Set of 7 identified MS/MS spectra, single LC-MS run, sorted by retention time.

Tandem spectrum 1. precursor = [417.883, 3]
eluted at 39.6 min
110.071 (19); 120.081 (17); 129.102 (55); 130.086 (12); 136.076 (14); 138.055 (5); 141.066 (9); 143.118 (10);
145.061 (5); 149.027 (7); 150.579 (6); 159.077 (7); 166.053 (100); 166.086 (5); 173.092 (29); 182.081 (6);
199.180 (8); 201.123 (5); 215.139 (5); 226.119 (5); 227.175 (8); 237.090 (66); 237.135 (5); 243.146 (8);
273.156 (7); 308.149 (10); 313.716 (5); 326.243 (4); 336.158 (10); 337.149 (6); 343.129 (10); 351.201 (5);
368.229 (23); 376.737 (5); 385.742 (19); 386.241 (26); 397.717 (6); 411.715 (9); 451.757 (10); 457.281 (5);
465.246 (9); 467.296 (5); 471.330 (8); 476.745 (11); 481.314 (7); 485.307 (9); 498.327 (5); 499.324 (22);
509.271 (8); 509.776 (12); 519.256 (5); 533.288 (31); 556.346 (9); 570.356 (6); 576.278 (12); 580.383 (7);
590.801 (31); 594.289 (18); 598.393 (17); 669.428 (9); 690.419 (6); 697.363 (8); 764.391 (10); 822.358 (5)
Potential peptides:
* ADLIERDRTY: fairly high, 90%
Modified residues: none | From protein: Aldehyde dehydrogenase, mitochondrial (ALDH2, P05091) | Position in protein: 109-118 | Taxon: Homo sapiens | Order taken from the database: I4-T9
Interpreted peaks:
110.071 (19) "none"; 120.081 (17) "none"; 129.102 (55) "none"; 130.086 (12) "none"; 136.076 (14) "Imm-Y"; 138.055 (5) "none"; 141.066 (9) "none"; 143.118 (10) "none";
145.061 (5) "none"; 149.027 (7) "none"; 150.579 (6) "none"; 159.077 (7) "a2"; 166.053 (100) "none"; 166.086 (5) "none"; 173.092 (29) "none"; 182.081 (6) "y1";
199.180 (8) "none"; 201.123 (5) "none"; 215.139 (5) "none"; 226.119 (5) "none"; 227.175 (8) "none"; 237.090 (66) "none"; 237.135 (5) "none"; 243.146 (8) "none";
273.156 (7) "none"; 308.149 (10) "none"; 313.716 (5) "none"; 326.243 (4) "none"; 336.158 (10) "none"; 337.149 (6) "none"; 343.129 (10) "none"; 351.201 (5) "none";
368.229 (23) "none"; 376.737 (5) "none"; 385.742 (19) "none"; 386.241 (26) "none"; 397.717 (6) "none"; 411.715 (9) "none"; 451.757 (10) "none"; 457.281 (5) "none";
465.246 (9) "none"; 467.296 (5) "none"; 471.330 (8) "none"; 476.745 (11) "y7(2+)"; 481.314 (7) "none"; 485.307 (9) "none"; 498.327 (5) "none"; 499.324 (22) "none";
509.271 (8) "none"; 509.776 (12) "none"; 519.256 (5) "none"; 533.288 (31) "y8(2+)"; 556.346 (9) "none"; 570.356 (6) "none"; 576.278 (12) "none"; 580.383 (7) "none";
590.801 (31) "y9(2+)"; 594.289 (18) "none"; 598.393 (17) "none"; 669.428 (9) "none"; 690.419 (6) "none"; 697.363 (8) "none"; 764.391 (10) "none"; 822.358 (5) "none"

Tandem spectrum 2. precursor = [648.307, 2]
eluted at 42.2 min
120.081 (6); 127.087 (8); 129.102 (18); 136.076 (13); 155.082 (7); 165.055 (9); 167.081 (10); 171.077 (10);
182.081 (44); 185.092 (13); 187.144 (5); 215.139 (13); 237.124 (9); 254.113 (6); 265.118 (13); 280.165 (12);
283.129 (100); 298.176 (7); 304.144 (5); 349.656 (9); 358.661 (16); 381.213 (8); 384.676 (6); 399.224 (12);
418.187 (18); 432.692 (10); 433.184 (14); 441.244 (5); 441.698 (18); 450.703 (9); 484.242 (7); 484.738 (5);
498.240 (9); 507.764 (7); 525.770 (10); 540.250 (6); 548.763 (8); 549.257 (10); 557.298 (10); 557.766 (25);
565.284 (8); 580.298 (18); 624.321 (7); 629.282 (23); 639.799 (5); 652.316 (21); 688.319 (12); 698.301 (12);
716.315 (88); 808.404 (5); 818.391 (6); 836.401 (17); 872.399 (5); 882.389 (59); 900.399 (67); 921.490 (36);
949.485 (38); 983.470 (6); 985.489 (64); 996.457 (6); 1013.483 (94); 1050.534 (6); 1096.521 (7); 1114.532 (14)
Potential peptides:
* RM[+15.9949]NPNSPSITY: high, 99%
Modified residues: oxidation on M2 | From protein: Enhancer of rudimentary homolog (ERH, P84090) | Position in protein: 42-52 | Taxon: Homo sapiens | Order taken from the database: R1-M2, P4-N5, P7-S8
Interpreted peaks:
120.081 (6) "none"; 127.087 (8) "none"; 129.102 (18) "none"; 136.076 (13) "Imm-Y"; 155.082 (7) "none"; 165.055 (9) "none"; 167.081 (10) "int(SP-H2O)"; 171.077 (10) "none";
182.081 (44) "y1"; 185.092 (13) "int(SP)"; 187.144 (5) "int(IT-CO)"; 215.139 (13) "int(IT)"; 237.124 (9) "none"; 254.113 (6) "none"; 265.118 (13) "y2-H2O"; 280.165 (12) "int(PSI-H2O)";
283.129 (100) "y2"; 298.176 (7) "int(PSI)"; 304.144 (5) "b2"; 349.656 (9) "b6-H2O(2+)"; 358.661 (16) "b6(2+)"; 381.213 (8) "none"; 384.676 (6) "none"; 399.224 (12) "int(PSIT)";
418.187 (18) "b3"; 432.692 (10) "none"; 433.184 (14) "none"; 441.244 (5) "none"; 441.698 (18) "b8-H2O(2+)"; 450.703 (9) "b8(2+)"; 484.242 (7) "none"; 484.738 (5) "none";
498.240 (9) "b9-H2O(2+)"; 507.764 (7) "none"; 525.770 (10) "none"; 540.250 (6) "none"; 548.763 (8) "b10-H2O(2+)"; 549.257 (10) "b10-NH3(2+)"; 557.298 (10) "none"; 557.766 (25) "b10(2+)";
565.284 (8) "b5-CH4SO"; 580.298 (18) "y5"; 624.321 (7) "none"; 629.282 (23) "b5"; 639.799 (5) "prec-NH3(2+)"; 652.316 (21) "b6-CH4SO"; 688.319 (12) "a6"; 698.301 (12) "b6-H2O";
716.315 (88) "b6"; 808.404 (5) "none"; 818.391 (6) "none"; 836.401 (17) "b8-CH4SO"; 872.399 (5) "a8"; 882.389 (59) "b8-H2O"; 900.399 (67) "b8"; 921.490 (36) "none";
949.485 (38) "b9-CH4SO"; 983.470 (6) "none"; 985.489 (64) "a9"; 996.457 (6) "b9-NH3"; 1013.483 (94) "b9"; 1050.534 (6) "b10-CH4SO"; 1096.521 (7) "b10-H2O"; 1114.532 (14) "b10"

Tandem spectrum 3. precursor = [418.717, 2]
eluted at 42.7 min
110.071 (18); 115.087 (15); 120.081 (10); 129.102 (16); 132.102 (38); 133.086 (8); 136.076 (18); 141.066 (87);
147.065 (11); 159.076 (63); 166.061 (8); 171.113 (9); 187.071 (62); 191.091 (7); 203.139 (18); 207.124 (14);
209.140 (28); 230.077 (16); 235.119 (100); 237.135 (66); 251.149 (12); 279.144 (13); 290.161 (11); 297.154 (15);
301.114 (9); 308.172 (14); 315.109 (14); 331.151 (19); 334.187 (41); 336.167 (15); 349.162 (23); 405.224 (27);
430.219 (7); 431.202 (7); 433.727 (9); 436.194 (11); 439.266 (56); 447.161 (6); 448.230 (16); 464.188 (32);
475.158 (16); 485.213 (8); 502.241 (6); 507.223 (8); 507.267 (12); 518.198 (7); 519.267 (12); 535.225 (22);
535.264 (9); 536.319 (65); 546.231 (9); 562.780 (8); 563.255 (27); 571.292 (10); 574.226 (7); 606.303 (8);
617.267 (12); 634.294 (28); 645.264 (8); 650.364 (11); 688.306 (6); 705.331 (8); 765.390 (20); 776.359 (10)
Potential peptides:
* ADNPHVAL: high, 99%
Modified residues: none | From protein: Hypoxia up-regulated protein 1 (HYOU1, Q9Y4L1) | Position in protein: 108-115 | Taxon: Homo sapiens | Order taken from the database: none
Interpreted peaks:
110.071 (18) "Imm-H"; 115.087 (15) "none"; 120.081 (10) "none"; 129.102 (16) "none"; 132.102 (38) "y1"; 133.086 (8) "none"; 136.076 (18) "none"; 141.066 (87) "none";
147.065 (11) "none"; 159.076 (63) "a2"; 166.061 (8) "none"; 171.113 (9) "none"; 187.071 (62) "b2"; 191.091 (7) "none"; 203.139 (18) "y2"; 207.124 (14) "none";
209.140 (28) "none"; 230.077 (16) "none"; 235.119 (100) "none"; 237.135 (66) "none"; 251.149 (12) "none"; 279.144 (13) "none"; 290.161 (11) "none"; 297.154 (15) "none";
301.114 (9) "b3"; 308.172 (14) "int(HVA)"; 315.109 (14) "none"; 331.151 (19) "none"; 334.187 (41) "int(PHV)"; 336.167 (15) "none"; 349.162 (23) "int(NPH)"; 405.224 (27) "int(PHVA)";
430.219 (7) "none"; 431.202 (7) "none"; 433.727 (9) "none"; 436.194 (11) "none"; 439.266 (56) "y4"; 447.161 (6) "none"; 448.230 (16) "int(NPHV)"; 464.188 (32) "int(DNPH)";
475.158 (16) "none"; 485.213 (8) "none"; 502.241 (6) "none"; 507.223 (8) "none"; 507.267 (12) "none"; 518.198 (7) "b5-NH3"; 519.267 (12) "none"; 535.225 (22) "b5";
535.264 (9) "none"; 536.319 (65) "y5"; 546.231 (9) "none"; 562.780 (8) "none"; 563.255 (27) "none"; 571.292 (10) "none"; 574.226 (7) "none"; 606.303 (8) "a6";
617.267 (12) "b6-NH3"; 634.294 (28) "b6"; 645.264 (8) "none"; 650.364 (11) "y6"; 688.306 (6) "b7-NH3"; 705.331 (8) "b7"; 765.390 (20) "y7"; 776.359 (10) "none"

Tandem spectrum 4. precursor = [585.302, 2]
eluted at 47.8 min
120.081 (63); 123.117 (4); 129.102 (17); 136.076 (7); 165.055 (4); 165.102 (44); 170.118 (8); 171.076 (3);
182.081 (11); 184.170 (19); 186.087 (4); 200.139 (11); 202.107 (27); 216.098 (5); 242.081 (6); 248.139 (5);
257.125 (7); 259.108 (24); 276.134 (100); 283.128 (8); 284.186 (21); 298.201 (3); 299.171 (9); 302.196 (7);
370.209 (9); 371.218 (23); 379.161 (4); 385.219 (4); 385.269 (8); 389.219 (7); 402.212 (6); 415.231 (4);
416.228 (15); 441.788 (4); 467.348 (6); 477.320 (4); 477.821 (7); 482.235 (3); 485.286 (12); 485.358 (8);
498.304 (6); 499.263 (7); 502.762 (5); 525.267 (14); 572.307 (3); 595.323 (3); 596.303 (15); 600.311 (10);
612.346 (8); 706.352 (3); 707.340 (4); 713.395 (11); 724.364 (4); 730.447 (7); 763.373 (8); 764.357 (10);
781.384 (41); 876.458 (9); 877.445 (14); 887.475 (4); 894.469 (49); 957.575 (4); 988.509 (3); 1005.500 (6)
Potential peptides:
* FQIGQAKNTY: high, 99%
Modified residues: none | Order taken from the database: F1-Q2, K7-N8
Interpreted peaks:
120.081 (63) "Imm-F"; 123.117 (4) "none"; 129.102 (17) "none"; 136.076 (7) "Imm-Y"; 165.055 (4) "none"; 165.102 (44) "none"; 170.118 (8) "none"; 171.076 (3) "none";
182.081 (11) "y1"; 184.170 (19) "none"; 186.087 (4) "int(GQ)"; 200.139 (11) "int(AK)"; 202.107 (27) "none"; 216.098 (5) "int(NT)"; 242.081 (6) "none"; 248.139 (5) "a2";
257.125 (7) "int(GQA)"; 259.108 (24) "b2-NH3"; 276.134 (100) "b2"; 283.128 (8) "y2"; 284.186 (21) "none"; 298.201 (3) "none"; 299.171 (9) "int(QIG)"; 302.196 (7) "none";
370.209 (9) "int(IGQA)"; 371.218 (23) "none"; 379.161 (4) "y3-H2O"; 385.219 (4) "int(GQAK)"; 385.269 (8) "none"; 389.219 (7) "b3"; 402.212 (6) "none"; 415.231 (4) "int(AKNT)";
416.228 (15) "none"; 441.788 (4) "none"; 467.348 (6) "none"; 477.320 (4) "none"; 477.821 (7) "none"; 482.235 (3) "none"; 485.286 (12) "none"; 485.358 (8) "none";
498.304 (6) "none"; 499.263 (7) "none"; 502.762 (5) "y9-H2O(2+)"; 525.267 (14) "y4"; 572.307 (3) "none"; 595.323 (3) "none"; 596.303 (15) "y5"; 600.311 (10) "none";
612.346 (8) "none"; 706.352 (3) "y6-H2O"; 707.340 (4) "y6-NH3"; 713.395 (11) "none"; 724.364 (4) "y6"; 730.447 (7) "none"; 763.373 (8) "y7-H2O"; 764.357 (10) "y7-NH3";
781.384 (41) "y7"; 876.458 (9) "y8-H2O"; 877.445 (14) "y8-NH3"; 887.475 (4) "b8"; 894.469 (49) "y8"; 957.575 (4) "none"; 988.509 (3) "none"; 1005.500 (6) "y9-NH3"

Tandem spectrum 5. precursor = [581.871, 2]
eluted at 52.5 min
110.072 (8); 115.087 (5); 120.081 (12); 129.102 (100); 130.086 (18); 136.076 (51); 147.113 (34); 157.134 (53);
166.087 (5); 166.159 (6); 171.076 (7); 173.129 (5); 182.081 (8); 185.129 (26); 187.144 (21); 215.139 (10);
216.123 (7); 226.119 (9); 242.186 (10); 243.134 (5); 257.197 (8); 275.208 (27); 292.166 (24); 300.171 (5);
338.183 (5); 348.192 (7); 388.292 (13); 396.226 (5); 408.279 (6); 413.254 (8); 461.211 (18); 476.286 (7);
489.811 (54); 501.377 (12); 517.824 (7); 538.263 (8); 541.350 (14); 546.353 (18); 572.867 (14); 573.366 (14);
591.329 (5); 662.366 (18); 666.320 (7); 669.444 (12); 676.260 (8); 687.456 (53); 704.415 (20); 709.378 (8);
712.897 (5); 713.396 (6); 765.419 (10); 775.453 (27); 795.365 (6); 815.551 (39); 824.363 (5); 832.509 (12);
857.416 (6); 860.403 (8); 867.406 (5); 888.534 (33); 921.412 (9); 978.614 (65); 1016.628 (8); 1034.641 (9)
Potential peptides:
* ALYKWLLKK: high, 99%
Modified residues: none | From protein: Nuclear receptor coactivator 4 (NCOA4, Q13772) | Position in protein: 426-434 | Taxon: Homo sapiens | Order taken from the database: none
Interpreted peaks:
110.072 (8) "none"; 115.087 (5) "none"; 120.081 (12) "none"; 129.102 (100) "y1-H2O"; 130.086 (18) "y1-NH3"; 136.076 (51) "Imm-Y"; 147.113 (34) "y1"; 157.134 (53) "a2";
166.087 (5) "none"; 166.159 (6) "none"; 171.076 (7) "none"; 173.129 (5) "none"; 182.081 (8) "none"; 185.129 (26) "b2"; 187.144 (21) "none"; 215.139 (10) "none";
216.123 (7) "none"; 226.119 (9) "none"; 242.186 (10) "int(LK)"; 243.134 (5) "none"; 257.197 (8) "y2-H2O"; 275.208 (27) "y2"; 292.166 (24) "int(YK)"; 300.171 (5) "int(WL)";
338.183 (5) "none"; 348.192 (7) "b3"; 388.292 (13) "y3"; 396.226 (5) "none"; 408.279 (6) "y6(2+)"; 413.254 (8) "int(WLL)"; 461.211 (18) "none"; 476.286 (7) "b4";
489.811 (54) "y7(2+)"; 501.377 (12) "y4"; 517.824 (7) "none"; 538.263 (8) "none"; 541.350 (14) "int(KWLL)"; 546.353 (18) "y8(2+)"; 572.867 (14) "prec-H2O(2+)"; 573.366 (14) "prec-H2O(2+) iso1";
591.329 (5) "int(LYKW)"; 662.366 (18) "b5"; 666.320 (7) "none"; 669.444 (12) "none"; 676.260 (8) "none"; 687.456 (53) "y5"; 704.415 (20) "none"; 709.378 (8) "none";
712.897 (5) "none"; 713.396 (6) "none"; 765.419 (10) "none"; 775.453 (27) "b6"; 795.365 (6) "none"; 815.551 (39) "y6"; 824.363 (5) "none"; 832.509 (12) "none";
857.416 (6) "none"; 860.403 (8) "none"; 867.406 (5) "none"; 888.534 (33) "b7"; 921.412 (9) "none"; 978.614 (65) "y7"; 1016.628 (8) "b8"; 1034.641 (9) "none"

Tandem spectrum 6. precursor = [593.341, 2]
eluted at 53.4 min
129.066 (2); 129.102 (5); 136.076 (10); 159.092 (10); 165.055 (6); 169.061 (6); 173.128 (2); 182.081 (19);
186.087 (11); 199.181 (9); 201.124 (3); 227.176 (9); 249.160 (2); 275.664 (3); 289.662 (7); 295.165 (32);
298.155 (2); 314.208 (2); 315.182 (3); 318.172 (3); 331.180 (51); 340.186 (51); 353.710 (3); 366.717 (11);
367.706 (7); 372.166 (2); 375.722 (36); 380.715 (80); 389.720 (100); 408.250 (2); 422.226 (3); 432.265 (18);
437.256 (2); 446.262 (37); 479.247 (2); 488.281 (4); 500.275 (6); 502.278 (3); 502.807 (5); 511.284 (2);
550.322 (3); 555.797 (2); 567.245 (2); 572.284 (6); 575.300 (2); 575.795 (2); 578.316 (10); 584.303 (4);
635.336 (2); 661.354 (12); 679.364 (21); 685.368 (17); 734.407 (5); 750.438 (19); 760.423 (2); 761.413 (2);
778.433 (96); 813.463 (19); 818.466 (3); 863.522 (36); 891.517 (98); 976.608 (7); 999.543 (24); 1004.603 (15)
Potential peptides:
* RQHGVTVILY: high, 99%
Modified residues: none | From protein: Long-chain fatty acid transport protein 5 (SLC27A5, Q9Y2P5) | Position in protein: 372-381 | Taxon: Homo sapiens | Order taken from the database: R1-H3
Interpreted peaks:
129.066 (2) "none"; 129.102 (5) "none"; 136.076 (10) "Imm-Y"; 159.092 (10) "none"; 165.055 (6) "none"; 169.061 (6) "none"; 173.128 (2) "int(VT-CO)"; 182.081 (19) "y1";
186.087 (11) "none"; 199.181 (9) "int(IL-CO)"; 201.124 (3) "int(VT)"; 227.176 (9) "int(IL)"; 249.160 (2) "none"; 275.664 (3) "none"; 289.662 (7) "b5(2+)"; 295.165 (32) "y2";
298.155 (2) "none"; 314.208 (2) "int(TVI)"; 315.182 (3) "none"; 318.172 (3) "none"; 331.180 (51) "b6-H2O(2+)"; 340.186 (51) "b6(2+)"; 353.710 (3) "none"; 366.717 (11) "none";
367.706 (7) "none"; 372.166 (2) "none"; 375.722 (36) "none"; 380.715 (80) "b7-H2O(2+)"; 389.720 (100) "b7(2+)"; 408.250 (2) "y3"; 422.226 (3) "b3"; 432.265 (18) "none";
437.256 (2) "b8-H2O(2+)"; 446.262 (37) "b8(2+)"; 479.247 (2) "b4"; 488.281 (4) "none"; 500.275 (6) "none"; 502.278 (3) "none"; 502.807 (5) "b9(2+)"; 511.284 (2) "none";
550.322 (3) "a5"; 555.797 (2) "none"; 567.245 (2) "none"; 572.284 (6) "none"; 575.300 (2) "none"; 575.795 (2) "none"; 578.316 (10) "b5"; 584.303 (4) "none";
635.336 (2) "none"; 661.354 (12) "b6-H2O"; 679.364 (21) "b6"; 685.368 (17) "none"; 734.407 (5) "none"; 750.438 (19) "a7"; 760.423 (2) "b7-H2O"; 761.413 (2) "b7-NH3";
778.433 (96) "b7"; 813.463 (19) "none"; 818.466 (3) "none"; 863.522 (36) "a8"; 891.517 (98) "b8"; 976.608 (7) "a9"; 999.543 (24) "none"; 1004.603 (15) "b9"

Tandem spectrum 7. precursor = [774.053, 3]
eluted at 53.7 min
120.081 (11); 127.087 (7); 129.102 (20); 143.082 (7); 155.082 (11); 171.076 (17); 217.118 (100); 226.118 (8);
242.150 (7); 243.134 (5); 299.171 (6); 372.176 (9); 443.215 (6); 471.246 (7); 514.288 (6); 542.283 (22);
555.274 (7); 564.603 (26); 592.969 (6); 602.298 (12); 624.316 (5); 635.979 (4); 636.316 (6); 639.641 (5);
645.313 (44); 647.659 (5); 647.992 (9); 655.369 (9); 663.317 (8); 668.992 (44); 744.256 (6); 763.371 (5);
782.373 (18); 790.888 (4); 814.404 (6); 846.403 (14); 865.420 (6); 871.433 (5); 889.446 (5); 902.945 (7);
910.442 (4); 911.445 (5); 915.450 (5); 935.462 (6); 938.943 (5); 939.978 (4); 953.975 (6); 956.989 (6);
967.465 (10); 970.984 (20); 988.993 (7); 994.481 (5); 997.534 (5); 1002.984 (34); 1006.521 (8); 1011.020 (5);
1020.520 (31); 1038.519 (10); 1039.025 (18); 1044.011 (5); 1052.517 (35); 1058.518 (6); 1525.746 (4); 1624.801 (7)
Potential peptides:
* KM[+15.9949]GFPEAASSFRTHQIEAVPT: fairly high, 90%
Modified residues: oxidation on M2 | From protein: Sterol carrier protein 2 (SCP2, P22307) | Position in protein: 404-424 | Taxon: Homo sapiens | Order taken from the database: K1-R12, T13-H14, P20-T21
Interpreted peaks:
120.081 (11) "Imm-F"; 127.087 (7) "none"; 129.102 (20) "none"; 143.082 (7) "none"; 155.082 (11) "none"; 171.076 (17) "none"; 217.118 (100) "y2"; 226.118 (8) "none";
242.150 (7) "none"; 243.134 (5) "none"; 299.171 (6) "none"; 372.176 (9) "none"; 443.215 (6) "none"; 471.246 (7) "none"; 514.288 (6) "none"; 542.283 (22) "int(FRTH)";
555.274 (7) "none"; 564.603 (26) "none"; 592.969 (6) "none"; 602.298 (12) "none"; 624.316 (5) "none"; 635.979 (4) "none"; 636.316 (6) "none"; 639.641 (5) "none";
645.313 (44) "none"; 647.659 (5) "none"; 647.992 (9) "none"; 655.369 (9) "none"; 663.317 (8) "b12(2+)"; 668.992 (44) "none"; 744.256 (6) "none"; 763.371 (5) "none";
782.373 (18) "b14(2+)"; 790.888 (4) "none"; 814.404 (6) "none"; 846.403 (14) "b15(2+)"; 865.420 (6) "none"; 871.433 (5) "b9-CH4SO"; 889.446 (5) "none"; 902.945 (7) "b16(2+)";
910.442 (4) "none"; 911.445 (5) "none"; 915.450 (5) "none"; 935.462 (6) "none"; 938.943 (5) "none"; 939.978 (4) "none"; 953.975 (6) "none"; 956.989 (6) "none";
967.465 (10) "b17(2+)"; 970.984 (20) "none"; 988.993 (7) "none"; 994.481 (5) "none"; 997.534 (5) "none"; 1002.984 (34) "b18(2+)"; 1006.521 (8) "none"; 1011.020 (5) "none";
1020.520 (31) "none"; 1038.519 (10) "none"; 1039.025 (18) "none"; 1044.011 (5) "b19-NH3(2+)"; 1052.517 (35) "b19(2+)"; 1058.518 (6) "none"; 1525.746 (4) "none"; 1624.801 (7) "none"

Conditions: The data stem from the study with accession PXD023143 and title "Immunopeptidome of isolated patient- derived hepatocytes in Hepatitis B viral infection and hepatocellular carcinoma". The sample was sourced from Homo sapiens. No protease was used to prepare these peptides. Instrument: Orbitrap Fusion Lumos, HCD.